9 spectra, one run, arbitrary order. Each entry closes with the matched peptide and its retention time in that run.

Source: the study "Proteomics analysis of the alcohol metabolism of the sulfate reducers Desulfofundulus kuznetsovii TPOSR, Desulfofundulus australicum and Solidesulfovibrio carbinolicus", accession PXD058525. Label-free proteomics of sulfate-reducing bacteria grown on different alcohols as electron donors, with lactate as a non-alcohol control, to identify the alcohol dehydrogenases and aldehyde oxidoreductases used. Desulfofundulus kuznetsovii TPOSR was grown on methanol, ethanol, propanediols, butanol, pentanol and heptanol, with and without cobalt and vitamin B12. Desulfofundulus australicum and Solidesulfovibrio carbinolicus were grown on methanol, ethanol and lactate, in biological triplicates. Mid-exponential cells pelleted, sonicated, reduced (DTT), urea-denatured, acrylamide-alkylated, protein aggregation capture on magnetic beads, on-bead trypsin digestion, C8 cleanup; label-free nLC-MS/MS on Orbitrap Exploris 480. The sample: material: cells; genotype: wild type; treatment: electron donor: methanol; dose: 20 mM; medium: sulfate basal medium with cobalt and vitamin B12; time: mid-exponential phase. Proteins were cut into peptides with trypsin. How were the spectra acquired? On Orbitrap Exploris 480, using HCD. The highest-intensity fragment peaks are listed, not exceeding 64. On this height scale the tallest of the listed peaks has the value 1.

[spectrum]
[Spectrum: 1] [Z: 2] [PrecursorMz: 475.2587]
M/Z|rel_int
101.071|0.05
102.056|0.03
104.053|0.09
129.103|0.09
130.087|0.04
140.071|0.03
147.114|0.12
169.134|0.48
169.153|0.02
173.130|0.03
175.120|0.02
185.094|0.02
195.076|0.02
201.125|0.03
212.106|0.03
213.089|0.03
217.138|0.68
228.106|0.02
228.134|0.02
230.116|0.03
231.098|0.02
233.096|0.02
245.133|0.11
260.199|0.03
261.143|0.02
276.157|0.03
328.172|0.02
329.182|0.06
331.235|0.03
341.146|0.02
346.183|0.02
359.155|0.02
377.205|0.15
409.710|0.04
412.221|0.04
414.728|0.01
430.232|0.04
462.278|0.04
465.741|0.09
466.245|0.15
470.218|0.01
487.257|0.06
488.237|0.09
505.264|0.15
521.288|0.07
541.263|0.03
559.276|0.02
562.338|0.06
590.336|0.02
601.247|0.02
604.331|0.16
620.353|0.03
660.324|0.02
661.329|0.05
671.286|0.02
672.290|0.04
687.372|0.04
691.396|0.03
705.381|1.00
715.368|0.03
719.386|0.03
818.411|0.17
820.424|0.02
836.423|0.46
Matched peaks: 147.114: y1, 276.157: y2, 377.205: y3, 505.264: y4, 604.331: y5, 705.381: y6, 836.423: y7, 245.133: b2, 346.183: b3, 129.103: y1-H2O, 130.087: y1-NH3, 487.257: y4-H2O, 488.237: y4-NH3, 687.372: y6-H2O, 818.411: y7-H2O, 409.710: y7-H2O^2, 328.172: b3-H2O, 217.138: a2, 173.130: int. TV-CO, 201.125: int. TV, 213.089: int. TE-H2O, 228.134: int. VQ, 231.098: int. TE, 233.096: int. MT, 329.182: int. TVQ, 430.232: int. TVQT, 101.071: imm(Q), 102.056: imm(E), 104.053: imm(M)
Proposed peptides:
1. IMTVQTEK: 99%
Probable co-eluting peptide: QTEQMALK (2+), giving 230.116: b2, 260.199: y2, 331.235: y3, 462.278: y4, 590.336: y5, 820.424: y7
RT (min): 13.2

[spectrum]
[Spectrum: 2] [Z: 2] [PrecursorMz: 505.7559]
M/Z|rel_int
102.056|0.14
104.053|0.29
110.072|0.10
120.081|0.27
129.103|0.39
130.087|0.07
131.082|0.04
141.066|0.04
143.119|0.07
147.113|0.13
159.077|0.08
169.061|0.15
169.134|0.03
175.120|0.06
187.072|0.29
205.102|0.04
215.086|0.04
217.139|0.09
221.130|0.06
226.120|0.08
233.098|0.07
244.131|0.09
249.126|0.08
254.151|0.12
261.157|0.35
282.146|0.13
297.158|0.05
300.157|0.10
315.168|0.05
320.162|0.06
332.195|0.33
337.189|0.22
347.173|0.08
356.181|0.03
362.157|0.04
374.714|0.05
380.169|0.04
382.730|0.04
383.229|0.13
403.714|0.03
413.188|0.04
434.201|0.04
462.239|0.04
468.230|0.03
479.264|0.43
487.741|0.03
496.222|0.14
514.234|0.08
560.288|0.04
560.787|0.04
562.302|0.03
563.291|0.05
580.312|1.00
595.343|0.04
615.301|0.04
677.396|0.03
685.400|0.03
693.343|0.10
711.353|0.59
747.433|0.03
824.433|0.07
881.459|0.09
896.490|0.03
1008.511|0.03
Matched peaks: 147.113: y1, 261.157: y2, 332.195: y3, 479.264: y4, 580.312: y5, 711.353: y6, 356.181: y6^2, 824.433: y7, 881.459: y8, 187.072: b2, 300.157: b3, 129.103: y1-H2O, 130.087: y1-NH3, 244.131: y2-NH3, 315.168: y3-NH3, 462.239: y4-NH3, 562.302: y5-H2O, 563.291: y5-NH3, 693.343: y6-H2O, 347.173: y6-H2O^2, 403.714: y7-H2O^2, 169.061: b2-H2O, 282.146: b3-H2O, 413.188: b4-H2O, 514.234: b5-H2O, 102.056: a1, 159.077: a2, 205.102: int. MT-CO, 215.086: int. MT-H2O, 221.130: int. TF-CO, 233.098: int. MT, 249.126: int. TF, 320.162: int. TFA, 104.053: imm(M), 120.081: imm(F)
Proposed peptides:
1. EGLMTFANK: 99%
RT (min): 26.0

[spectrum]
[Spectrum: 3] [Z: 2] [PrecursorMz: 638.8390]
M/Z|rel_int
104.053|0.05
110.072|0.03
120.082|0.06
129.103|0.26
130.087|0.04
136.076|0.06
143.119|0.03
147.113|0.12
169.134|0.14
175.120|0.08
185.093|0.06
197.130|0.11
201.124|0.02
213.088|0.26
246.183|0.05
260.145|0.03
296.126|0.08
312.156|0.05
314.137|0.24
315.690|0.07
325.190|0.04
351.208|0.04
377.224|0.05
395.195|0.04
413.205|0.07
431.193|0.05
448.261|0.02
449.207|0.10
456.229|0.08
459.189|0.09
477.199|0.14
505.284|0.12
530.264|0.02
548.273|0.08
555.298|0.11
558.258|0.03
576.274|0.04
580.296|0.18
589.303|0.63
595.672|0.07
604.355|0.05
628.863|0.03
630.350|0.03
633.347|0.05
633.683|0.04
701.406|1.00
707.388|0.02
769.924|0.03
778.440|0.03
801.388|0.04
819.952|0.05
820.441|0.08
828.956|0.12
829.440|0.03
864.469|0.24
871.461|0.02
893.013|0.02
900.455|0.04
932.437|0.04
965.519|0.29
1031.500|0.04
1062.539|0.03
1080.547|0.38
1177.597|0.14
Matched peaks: 147.113: y1, 246.183: y2, 377.224: y3, 448.261: y4, 505.284: y5, 604.355: y6, 701.406: y7, 351.208: y7^2, 864.469: y8, 965.519: y9, 1080.547: y10, 1177.597: y11, 589.303: y11^2, 197.130: b2, 312.156: b3, 413.205: b4, 576.274: b5, 900.455: b9, 1031.500: b10, 129.103: y1-H2O, 130.087: y1-NH3, 1062.539: y10-H2O, 580.296: y11-H2O^2, 395.195: b4-H2O, 558.258: b5-H2O, 169.134: a2, 548.273: a5, 185.093: int. PD-CO, 213.088: int. PD, 296.126: int. PDT-H2O, 314.137: int. PDT, 325.190: int. PVGA, 456.229: int. PVGAM, 477.199: int. PDTY, 555.298: int. PVGAMV, 104.053: imm(M), 136.076: imm(Y)
Proposed peptides:
1. VPDTYPVGAMVK: 99%
RT (min): 25.9

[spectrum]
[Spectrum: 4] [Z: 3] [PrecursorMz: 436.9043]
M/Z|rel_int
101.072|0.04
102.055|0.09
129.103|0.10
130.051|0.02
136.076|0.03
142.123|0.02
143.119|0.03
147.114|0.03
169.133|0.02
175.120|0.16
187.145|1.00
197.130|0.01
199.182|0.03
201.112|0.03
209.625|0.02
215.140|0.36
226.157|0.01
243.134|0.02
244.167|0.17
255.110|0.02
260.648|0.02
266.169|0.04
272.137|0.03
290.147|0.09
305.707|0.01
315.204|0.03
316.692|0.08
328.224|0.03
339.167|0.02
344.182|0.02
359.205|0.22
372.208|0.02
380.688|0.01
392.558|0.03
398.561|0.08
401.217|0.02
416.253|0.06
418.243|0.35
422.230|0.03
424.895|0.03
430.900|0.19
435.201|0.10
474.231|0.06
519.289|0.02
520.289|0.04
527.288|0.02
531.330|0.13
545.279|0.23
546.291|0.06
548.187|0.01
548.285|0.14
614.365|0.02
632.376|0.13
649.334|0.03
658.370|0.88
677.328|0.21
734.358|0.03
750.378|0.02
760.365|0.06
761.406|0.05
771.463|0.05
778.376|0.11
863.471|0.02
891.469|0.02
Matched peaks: 175.120: y1, 290.147: y2, 418.243: y3, 209.625: y3^2, 531.330: y4, 266.169: y4^2, 632.376: y5, 316.692: y5^2, 519.289: y8^2, 398.561: y9^3, 272.137: b2, 435.201: b3, 548.285: b4, 677.328: b5, 339.167: b5^2, 778.376: b6, 891.469: b7, 401.217: y3-NH3, 201.112: y3-NH3^2, 614.365: y5-H2O, 372.208: y6-H2O^2, 255.110: b2-NH3, 760.365: b6-H2O, 380.688: b6-H2O^2, 520.289: a4, 649.334: a5, 750.378: a6, 863.471: a7, 430.900: precursor-H2O^3, 344.182: int. LET, 102.055: imm(E), 136.076: imm(Y)
Proposed peptides:
1. DRYLETLKDR: 99%
Probable co-eluting peptide: TLLETAPK (2+), giving 147.114: y1, 215.140: b2, 244.167: y2, 315.204: y3, 328.224: b3, 416.253: y4, 771.463: y7
RT (min): 16.5

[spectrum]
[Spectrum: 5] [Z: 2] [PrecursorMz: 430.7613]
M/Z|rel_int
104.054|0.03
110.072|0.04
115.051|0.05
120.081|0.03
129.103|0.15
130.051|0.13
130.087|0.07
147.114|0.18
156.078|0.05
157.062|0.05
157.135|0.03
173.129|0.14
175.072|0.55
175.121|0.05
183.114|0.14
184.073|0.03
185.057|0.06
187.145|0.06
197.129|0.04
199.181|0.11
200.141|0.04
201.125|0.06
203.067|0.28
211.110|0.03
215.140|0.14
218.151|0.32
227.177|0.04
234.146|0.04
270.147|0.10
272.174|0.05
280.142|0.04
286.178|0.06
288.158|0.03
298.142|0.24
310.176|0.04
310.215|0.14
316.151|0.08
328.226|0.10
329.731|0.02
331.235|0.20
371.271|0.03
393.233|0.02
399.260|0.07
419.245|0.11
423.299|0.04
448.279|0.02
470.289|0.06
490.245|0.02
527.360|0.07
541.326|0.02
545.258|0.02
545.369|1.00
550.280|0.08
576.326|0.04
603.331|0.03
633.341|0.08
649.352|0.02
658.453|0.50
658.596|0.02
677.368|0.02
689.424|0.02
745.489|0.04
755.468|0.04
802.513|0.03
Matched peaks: 147.114: y1, 218.151: y2, 331.235: y3, 545.369: y5, 658.453: y6, 329.731: y6^2, 745.489: y7, 203.067: b2, 316.151: b3, 129.103: y1-H2O, 130.087: y1-NH3, 200.141: y2-H2O, 201.125: y2-NH3, 527.360: y5-H2O, 185.057: b2-H2O, 298.142: b3-H2O, 175.072: a2, 288.158: a3, 187.145: int. IT-CO, 197.129: int. IT-H2O, 199.181: int. LI-CO, 215.140: int. IT, 227.177: int. LI, 286.178: int. TLA, 310.215: int. LIT-H2O, 328.226: int. LIT, 399.260: int. ITLA
Proposed peptides:
1. DSLITLAK: 99%
RT (min): 25.8

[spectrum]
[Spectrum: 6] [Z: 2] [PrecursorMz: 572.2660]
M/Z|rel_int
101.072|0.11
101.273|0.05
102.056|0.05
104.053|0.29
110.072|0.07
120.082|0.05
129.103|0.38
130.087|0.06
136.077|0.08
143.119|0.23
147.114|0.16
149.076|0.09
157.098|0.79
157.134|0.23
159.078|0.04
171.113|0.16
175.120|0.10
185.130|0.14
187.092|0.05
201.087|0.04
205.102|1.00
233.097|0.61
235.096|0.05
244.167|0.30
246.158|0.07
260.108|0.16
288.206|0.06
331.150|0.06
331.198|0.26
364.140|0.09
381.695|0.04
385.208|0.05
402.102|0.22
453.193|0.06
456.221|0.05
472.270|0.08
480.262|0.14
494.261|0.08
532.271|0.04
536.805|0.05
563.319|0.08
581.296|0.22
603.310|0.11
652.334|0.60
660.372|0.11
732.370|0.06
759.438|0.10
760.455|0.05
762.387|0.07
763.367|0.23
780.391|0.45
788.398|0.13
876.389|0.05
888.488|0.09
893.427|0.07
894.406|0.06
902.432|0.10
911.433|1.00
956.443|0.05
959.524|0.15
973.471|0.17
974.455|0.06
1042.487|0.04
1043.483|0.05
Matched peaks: 147.114: y1, 244.167: y2, 331.198: y3, 494.261: y4, 581.296: y5, 652.334: y6, 780.391: y7, 911.433: y8, 456.221: y8^2, 233.097: b2, 364.140: b3, 129.103: y1-H2O, 130.087: y1-NH3, 762.387: y7-H2O, 763.367: y7-NH3, 381.695: y7-H2O^2, 893.427: y8-H2O, 894.406: y8-NH3, 205.102: a2, 159.078: int. AS, 260.108: int. MQ, 101.072: imm(Q), 104.053: imm(M), 136.077: imm(Y)
Proposed peptides:
1. TMMQASYSPK: 99%
Probable co-eluting peptide: ALAEVKDEIR (2+), giving 175.120: y1, 185.130: b2, 288.206: y2, 385.208: b4, 532.271: y4, 660.372: y5, 759.438: y6, 888.488: y7, 959.524: y8
RT (min): 16.5

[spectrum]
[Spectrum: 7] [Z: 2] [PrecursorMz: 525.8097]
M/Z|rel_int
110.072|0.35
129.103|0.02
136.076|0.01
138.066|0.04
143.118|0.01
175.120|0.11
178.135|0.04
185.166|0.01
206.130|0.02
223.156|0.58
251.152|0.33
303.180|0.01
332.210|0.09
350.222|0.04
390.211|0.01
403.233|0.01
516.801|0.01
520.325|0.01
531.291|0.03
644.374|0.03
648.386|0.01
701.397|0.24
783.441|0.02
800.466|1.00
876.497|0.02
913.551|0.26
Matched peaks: 175.120: y1, 403.233: y3, 531.291: y4, 644.374: y5, 701.397: y6, 800.466: y7, 913.551: y8, 251.152: b2, 350.222: b3, 520.325: b5, 648.386: b6, 876.497: b8, 783.441: y7-NH3, 332.210: b3-H2O, 223.156: a2, 516.801: precursor-H2O^2, 110.072: imm(H)
Proposed peptides:
1. HIVGLQLDR: 99%
RT (min): 20.4

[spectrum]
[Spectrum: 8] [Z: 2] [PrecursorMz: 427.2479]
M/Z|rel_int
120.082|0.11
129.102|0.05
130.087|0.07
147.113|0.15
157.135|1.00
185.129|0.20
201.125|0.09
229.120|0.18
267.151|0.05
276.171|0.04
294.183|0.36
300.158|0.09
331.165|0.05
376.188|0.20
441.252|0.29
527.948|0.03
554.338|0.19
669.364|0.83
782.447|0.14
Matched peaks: 147.113: y1, 294.183: y2, 441.252: y3, 554.338: y4, 669.364: y5, 782.447: y6, 185.129: b2, 300.158: b3, 129.102: y1-H2O, 130.087: y1-NH3, 276.171: y2-H2O, 157.135: a2, 201.125: int. LD-CO, 229.120: int. LD, 376.188: int. DIF, 120.082: imm(F)
Proposed peptides:
1. ALDIFFK: 99%
RT (min): 35.5

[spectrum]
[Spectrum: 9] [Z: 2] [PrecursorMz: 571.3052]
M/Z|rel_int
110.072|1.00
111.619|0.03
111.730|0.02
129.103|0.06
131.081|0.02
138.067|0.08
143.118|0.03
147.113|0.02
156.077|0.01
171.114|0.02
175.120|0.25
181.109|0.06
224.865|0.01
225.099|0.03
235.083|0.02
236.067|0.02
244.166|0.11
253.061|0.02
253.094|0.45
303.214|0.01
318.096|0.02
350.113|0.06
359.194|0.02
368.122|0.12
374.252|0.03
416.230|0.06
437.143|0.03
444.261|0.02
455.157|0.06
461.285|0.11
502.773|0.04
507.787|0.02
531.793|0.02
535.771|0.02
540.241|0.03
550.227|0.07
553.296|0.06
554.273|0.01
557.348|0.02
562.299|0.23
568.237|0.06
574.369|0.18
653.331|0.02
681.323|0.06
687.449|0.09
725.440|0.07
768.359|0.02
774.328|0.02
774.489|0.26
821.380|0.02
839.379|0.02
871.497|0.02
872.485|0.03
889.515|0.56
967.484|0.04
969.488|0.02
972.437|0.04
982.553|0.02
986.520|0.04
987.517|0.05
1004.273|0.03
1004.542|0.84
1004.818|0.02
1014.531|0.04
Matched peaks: 175.120: y1, 303.214: y2, 374.252: y3, 461.285: y4, 574.369: y5, 687.449: y6, 774.489: y7, 889.515: y8, 1004.542: y9, 502.773: y9^2, 253.094: b2, 368.122: b3, 455.157: b4, 568.237: b5, 681.323: b6, 768.359: b7, 967.484: b9, 444.261: y4-NH3, 557.348: y5-NH3, 871.497: y8-H2O, 872.485: y8-NH3, 986.520: y9-H2O, 987.517: y9-NH3, 235.083: b2-H2O, 350.113: b3-H2O, 437.143: b4-H2O, 550.227: b5-H2O, 821.380: b8-H2O, 225.099: a2, 540.241: a5, 653.331: a6, 562.299: precursor-H2O^2, 318.096: int. DDS, 110.072: imm(H)
Proposed peptides:
1. HDDSLLSAKR: 99%
RT (min): 11.2